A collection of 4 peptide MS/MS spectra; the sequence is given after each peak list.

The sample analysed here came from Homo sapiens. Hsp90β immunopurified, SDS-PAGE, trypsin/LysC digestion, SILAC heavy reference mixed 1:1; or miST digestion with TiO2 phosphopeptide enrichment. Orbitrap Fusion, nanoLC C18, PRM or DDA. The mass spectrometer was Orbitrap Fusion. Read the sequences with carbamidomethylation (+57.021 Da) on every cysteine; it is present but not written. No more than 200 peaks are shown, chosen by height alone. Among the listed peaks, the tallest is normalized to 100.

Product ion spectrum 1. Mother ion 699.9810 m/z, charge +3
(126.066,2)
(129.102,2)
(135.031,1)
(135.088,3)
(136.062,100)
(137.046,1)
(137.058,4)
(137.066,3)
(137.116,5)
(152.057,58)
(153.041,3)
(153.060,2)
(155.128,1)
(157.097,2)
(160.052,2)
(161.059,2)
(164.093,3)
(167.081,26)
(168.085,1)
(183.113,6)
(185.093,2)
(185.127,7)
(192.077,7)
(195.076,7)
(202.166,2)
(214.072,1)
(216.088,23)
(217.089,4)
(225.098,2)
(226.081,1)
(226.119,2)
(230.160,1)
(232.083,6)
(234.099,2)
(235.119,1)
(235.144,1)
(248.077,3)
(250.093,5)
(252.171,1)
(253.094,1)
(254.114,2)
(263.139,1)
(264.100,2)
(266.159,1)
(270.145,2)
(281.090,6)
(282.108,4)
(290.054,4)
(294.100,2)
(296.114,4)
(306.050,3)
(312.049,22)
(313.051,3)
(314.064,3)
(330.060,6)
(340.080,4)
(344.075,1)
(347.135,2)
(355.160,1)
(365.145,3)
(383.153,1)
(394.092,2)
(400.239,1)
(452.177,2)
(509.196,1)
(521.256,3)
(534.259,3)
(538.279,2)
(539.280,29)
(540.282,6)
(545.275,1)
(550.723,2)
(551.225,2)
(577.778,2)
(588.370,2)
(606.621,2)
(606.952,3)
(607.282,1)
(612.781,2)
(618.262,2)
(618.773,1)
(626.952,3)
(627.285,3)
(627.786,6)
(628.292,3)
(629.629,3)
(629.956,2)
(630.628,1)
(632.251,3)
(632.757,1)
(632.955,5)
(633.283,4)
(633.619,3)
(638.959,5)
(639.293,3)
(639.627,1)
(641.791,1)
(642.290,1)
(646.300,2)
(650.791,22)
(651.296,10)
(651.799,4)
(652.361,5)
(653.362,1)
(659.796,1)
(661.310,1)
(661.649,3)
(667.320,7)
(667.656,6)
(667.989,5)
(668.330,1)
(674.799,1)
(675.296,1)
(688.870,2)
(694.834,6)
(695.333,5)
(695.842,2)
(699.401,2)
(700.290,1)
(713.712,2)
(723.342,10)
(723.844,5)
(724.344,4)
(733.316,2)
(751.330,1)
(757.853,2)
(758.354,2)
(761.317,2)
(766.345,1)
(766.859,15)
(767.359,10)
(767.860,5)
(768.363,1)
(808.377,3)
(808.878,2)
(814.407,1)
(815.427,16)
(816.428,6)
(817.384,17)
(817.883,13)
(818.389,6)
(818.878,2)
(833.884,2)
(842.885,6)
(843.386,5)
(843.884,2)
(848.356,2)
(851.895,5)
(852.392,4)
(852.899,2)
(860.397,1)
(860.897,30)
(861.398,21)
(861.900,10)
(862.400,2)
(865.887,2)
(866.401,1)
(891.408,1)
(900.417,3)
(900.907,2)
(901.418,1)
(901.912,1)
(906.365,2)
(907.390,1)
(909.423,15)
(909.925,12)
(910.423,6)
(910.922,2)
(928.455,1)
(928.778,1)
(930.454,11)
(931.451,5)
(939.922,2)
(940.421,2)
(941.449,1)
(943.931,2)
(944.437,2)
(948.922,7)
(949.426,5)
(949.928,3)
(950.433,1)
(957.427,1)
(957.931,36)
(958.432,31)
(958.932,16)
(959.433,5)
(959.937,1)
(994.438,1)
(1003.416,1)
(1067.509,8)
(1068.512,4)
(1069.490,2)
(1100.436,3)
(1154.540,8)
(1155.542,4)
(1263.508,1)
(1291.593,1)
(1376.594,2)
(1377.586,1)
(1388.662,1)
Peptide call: LS(ph)PSTSGPHSHDYLPQER(+10)
Confidence in the match: very strong
Chemical formula: C80[13C]6H131N22[15N]4O33P
Protein: Helicase MOV-10 (MOV10, Q9HCE1)
Observed mass: 2096.921 Da
Order not fixed by the main ion series: L1-S2, P15-E17
Fragment ions:
860.897: y15²⁺
539.280: y4
861.398: y15²⁺ iso1
817.384: y14²⁺
815.427: y6
909.423: y16²⁺
766.859: y13²⁺
817.883: y14²⁺ iso1
909.925: y16²⁺ iso1
930.454: y7
723.342: y12²⁺
767.359: y13²⁺ iso1
861.900: y15²⁺ iso2
1154.540: y9
1067.509: y8
185.127: y1
667.320: precursor-H3PO4³⁺
818.389: y14²⁺ iso2
910.423: y16²⁺ iso2
816.428: y6 iso1
183.113: b2-H3PO4
281.090: b2
694.834: y11²⁺
667.656: precursor-H3PO4³⁺ iso1
540.282: y4 iso1
931.451: y7 iso1
652.361: y5
723.844: y12²⁺ iso1
851.895: y15-H2O²⁺
695.333: y11²⁺ iso1
767.860: y13²⁺ iso2
667.989: precursor-H3PO4³⁺ iso2
1155.542: y9 iso1
852.392: y15-H2O²⁺ iso1
1068.512: y8 iso1
724.344: y12²⁺ iso2
808.377: y14-H2O²⁺
534.259: y8²⁺
900.417: y16-H2O²⁺
606.952: y16³⁺ iso1
606.621: y16³⁺
862.400: y15²⁺ iso3
757.853: y13-H2O²⁺
910.922: y16²⁺ iso3
758.354: y13-H2O²⁺ iso1
646.300: y10²⁺
900.907: y16-NH3²⁺
944.437: y17-H3PO4²⁺ iso1
943.931: y17-H3PO4²⁺
818.878: y14²⁺ iso3
852.899: y15-H2O²⁺ iso2
808.878: y14-H2O²⁺ iso1
270.145: y4²⁺
577.778: y9²⁺
695.842: y11²⁺ iso2
653.362: y5 iso1
1291.593: y10
674.799: b13-H3PO4²⁺
675.296: b13-H3PO4²⁺ iso1
668.330: precursor-H3PO4³⁺ iso3
1388.662: y11
901.418: y16-NH3²⁺ iso1
607.282: y16³⁺ iso2
355.160: int. PQE
253.094: a2
901.912: y16-NH3²⁺ iso2
768.363: y13²⁺ iso3

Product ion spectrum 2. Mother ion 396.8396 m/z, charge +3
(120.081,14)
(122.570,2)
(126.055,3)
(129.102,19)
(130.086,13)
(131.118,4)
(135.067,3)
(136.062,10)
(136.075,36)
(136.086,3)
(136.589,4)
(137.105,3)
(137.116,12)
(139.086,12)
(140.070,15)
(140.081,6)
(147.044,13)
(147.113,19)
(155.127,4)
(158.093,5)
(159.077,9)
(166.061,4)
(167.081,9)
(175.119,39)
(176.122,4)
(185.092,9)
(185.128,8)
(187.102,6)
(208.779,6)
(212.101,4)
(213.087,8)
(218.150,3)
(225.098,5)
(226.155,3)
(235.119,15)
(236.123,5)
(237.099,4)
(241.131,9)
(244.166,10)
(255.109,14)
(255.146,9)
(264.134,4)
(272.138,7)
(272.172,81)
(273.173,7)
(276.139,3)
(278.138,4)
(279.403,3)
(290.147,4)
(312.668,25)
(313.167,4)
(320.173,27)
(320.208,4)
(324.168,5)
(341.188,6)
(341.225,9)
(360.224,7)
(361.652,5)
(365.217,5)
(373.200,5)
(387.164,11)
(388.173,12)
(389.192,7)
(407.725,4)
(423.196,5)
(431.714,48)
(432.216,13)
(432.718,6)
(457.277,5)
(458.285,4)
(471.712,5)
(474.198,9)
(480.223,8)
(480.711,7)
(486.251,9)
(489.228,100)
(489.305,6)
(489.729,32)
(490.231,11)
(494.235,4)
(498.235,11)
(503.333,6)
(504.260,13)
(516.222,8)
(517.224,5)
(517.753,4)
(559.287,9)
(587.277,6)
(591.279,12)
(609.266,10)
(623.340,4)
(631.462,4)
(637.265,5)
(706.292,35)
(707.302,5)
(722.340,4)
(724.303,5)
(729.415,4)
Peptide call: IDRDSYS(ph)PR
Confidence in the match: very strong
Chemical formula: C46H74N15O20P
Protein: Protein SCAF11 (SCAF11, Q99590)
Observed mass: 1187.497 Da
Order not fixed by the main ion series: I1-S5, Y6-S7
Fragment ions:
489.228: y8-H3PO4²⁺
272.172: y2
431.714: y7-H3PO4²⁺
175.119: y1
136.075: imm Y
489.729: y8-H3PO4²⁺ iso1
504.260: y4-H3PO4
432.216: y7-H3PO4²⁺ iso1
490.231: y8-H3PO4²⁺ iso2
387.164: int. DRD
559.287: a5
255.146: y2-NH3
474.198: int. DRDS
273.173: y2 iso1
272.138: int. DR
587.277: b5
432.718: y7-H3PO4²⁺ iso2
158.093: y1-NH3
136.589: y2²⁺
176.122: y1 iso1

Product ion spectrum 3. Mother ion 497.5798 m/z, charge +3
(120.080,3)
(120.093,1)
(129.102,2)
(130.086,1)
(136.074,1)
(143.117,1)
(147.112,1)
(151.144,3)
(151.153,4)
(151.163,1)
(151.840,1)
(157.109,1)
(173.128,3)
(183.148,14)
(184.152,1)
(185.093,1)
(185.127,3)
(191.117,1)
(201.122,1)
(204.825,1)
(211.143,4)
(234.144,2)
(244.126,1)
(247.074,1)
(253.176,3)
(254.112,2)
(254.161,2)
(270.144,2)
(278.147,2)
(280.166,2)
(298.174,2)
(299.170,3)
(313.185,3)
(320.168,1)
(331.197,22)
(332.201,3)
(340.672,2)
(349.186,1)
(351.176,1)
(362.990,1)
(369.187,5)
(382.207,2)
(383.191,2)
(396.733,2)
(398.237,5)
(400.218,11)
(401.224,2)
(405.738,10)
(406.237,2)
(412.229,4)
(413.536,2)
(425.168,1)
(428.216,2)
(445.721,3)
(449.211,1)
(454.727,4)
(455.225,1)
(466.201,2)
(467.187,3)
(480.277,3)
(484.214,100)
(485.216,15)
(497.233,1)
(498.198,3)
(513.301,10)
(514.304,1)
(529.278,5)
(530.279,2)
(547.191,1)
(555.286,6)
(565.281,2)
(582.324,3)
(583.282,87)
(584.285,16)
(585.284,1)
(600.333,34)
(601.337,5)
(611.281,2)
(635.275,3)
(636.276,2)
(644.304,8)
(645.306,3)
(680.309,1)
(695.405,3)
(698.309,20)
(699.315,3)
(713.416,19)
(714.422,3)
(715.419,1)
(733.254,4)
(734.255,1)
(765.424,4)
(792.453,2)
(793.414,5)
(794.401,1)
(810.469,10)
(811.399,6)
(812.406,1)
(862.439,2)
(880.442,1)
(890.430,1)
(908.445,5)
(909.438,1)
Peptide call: RPDDVPLSLS(ph)PSK
Confidence in the match: very strong
Chemical formula: C61H104N17O24P
Protein: Leucine-rich repeat and WD repeat-containing protein 1 (LRWD1, Q9UFC0)
Observed mass: 1489.718 Da
Order not fixed by the main ion series: R1-P2, L9-S10
Fragment ions:
484.214: b4
583.282: b5
600.333: y6-H3PO4
331.197: y3
698.309: y6
713.416: y7-H3PO4
584.285: b5 iso1
485.216: b4 iso1
183.148: int. PL-CO
400.218: y4-H3PO4
513.301: y5-H3PO4
405.738: y8-H3PO4²⁺
810.469: y8-H3PO4
555.286: a5
811.399: y7
601.337: y6-H3PO4 iso1
369.187: b3
793.414: b7
908.445: y8
454.727: y8²⁺
211.143: int. PL
765.424: a7
445.721: y8-H2O²⁺
699.315: y6 iso1
714.422: y7-H3PO4 iso1
467.187: b4-NH3
173.128: int. LS-CO
332.201: y3 iso1
313.185: y3-H2O
234.144: y2
280.166: int. PLS-H2O
298.174: int. PLS
401.224: y4-H3PO4 iso1
862.439: b8-H2O
129.102: y1-H2O
611.281: y5
406.237: y8-H3PO4²⁺ iso1
254.161: b2
340.672: b6²⁺
466.201: b4-H2O
585.284: b5 iso2
812.406: y7 iso1
147.112: y1
715.419: y7-H3PO4 iso2
890.430: y8-H2O
455.225: y8²⁺ iso1
514.304: y5-H3PO4 iso1
130.086: y1-NH3
909.438: y8 iso1
880.442: b8
184.152: int. PL-CO iso1
351.176: b3-H2O
201.122: int. LS
185.093: int. PS

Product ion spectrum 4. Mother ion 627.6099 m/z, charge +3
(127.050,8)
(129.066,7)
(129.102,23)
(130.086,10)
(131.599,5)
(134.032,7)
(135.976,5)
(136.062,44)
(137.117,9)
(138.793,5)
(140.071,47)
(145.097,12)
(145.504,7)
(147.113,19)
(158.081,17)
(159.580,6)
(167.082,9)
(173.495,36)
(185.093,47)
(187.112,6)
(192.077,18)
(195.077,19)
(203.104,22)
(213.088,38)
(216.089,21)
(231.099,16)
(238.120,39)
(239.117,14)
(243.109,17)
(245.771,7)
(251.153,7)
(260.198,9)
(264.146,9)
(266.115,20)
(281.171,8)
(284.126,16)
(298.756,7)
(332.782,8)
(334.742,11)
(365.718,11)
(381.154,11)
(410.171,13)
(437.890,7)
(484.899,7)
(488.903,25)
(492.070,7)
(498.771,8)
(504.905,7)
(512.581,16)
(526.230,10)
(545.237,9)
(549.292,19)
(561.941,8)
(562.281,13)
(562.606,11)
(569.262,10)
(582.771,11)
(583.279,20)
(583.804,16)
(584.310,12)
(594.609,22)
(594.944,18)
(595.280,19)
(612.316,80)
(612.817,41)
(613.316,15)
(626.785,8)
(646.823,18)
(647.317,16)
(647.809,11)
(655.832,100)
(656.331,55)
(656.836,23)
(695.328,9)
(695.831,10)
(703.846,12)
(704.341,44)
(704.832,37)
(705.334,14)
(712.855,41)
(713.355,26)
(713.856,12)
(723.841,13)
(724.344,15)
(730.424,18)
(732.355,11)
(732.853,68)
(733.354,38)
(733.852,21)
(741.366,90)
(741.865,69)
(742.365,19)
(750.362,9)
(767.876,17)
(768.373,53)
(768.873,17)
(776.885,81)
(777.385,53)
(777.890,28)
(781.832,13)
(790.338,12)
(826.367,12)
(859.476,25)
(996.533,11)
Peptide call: ETAGNSGS(ph)THEGREQLK
Confidence in the match: strong
Chemical formula: C71H118N25O33P
Protein: Spermatogenesis-defective protein 39 homolog (VIPAS39, Q9H9C1)
Observed mass: 1879.808 Da
Order not fixed by the main ion series: E1-T2, G4-N5, S6-S8, G12-Q15
Fragment ions:
655.832: y12-H3PO4²⁺
741.366: y14-H3PO4²⁺
776.885: y15-H3PO4²⁺
612.316: y11-H3PO4²⁺
741.865: y14-H3PO4²⁺ iso1
656.331: y12-H3PO4²⁺ iso1
777.385: y15-H3PO4²⁺ iso1
612.817: y11-H3PO4²⁺ iso1
712.855: y13-H3PO4²⁺
213.088: b2-H2O
704.832: y12²⁺
777.890: y15-H3PO4²⁺ iso2
713.355: y13-H3PO4²⁺ iso1
859.476: y7
129.102: y1-H2O
656.836: y12-H3PO4²⁺ iso2
203.104: a2
742.365: y14-H3PO4²⁺ iso2
549.292: y9²⁺
147.113: y1
730.424: y6
243.109: int. AGN
231.099: b2
284.126: b3-H2O
583.804: y10-H3PO4²⁺
613.316: y11-H3PO4²⁺ iso2
705.334: y12²⁺ iso1
239.117: int. TH
781.832: y14-NH3²⁺
713.856: y13-H3PO4²⁺ iso2
790.338: y14²⁺
584.310: y10-H3PO4²⁺ iso1
365.718: y6²⁺
996.533: y8
130.086: y1-NH3
695.831: y12-H2O²⁺
260.198: y2
498.771: y8²⁺
129.066: int. AG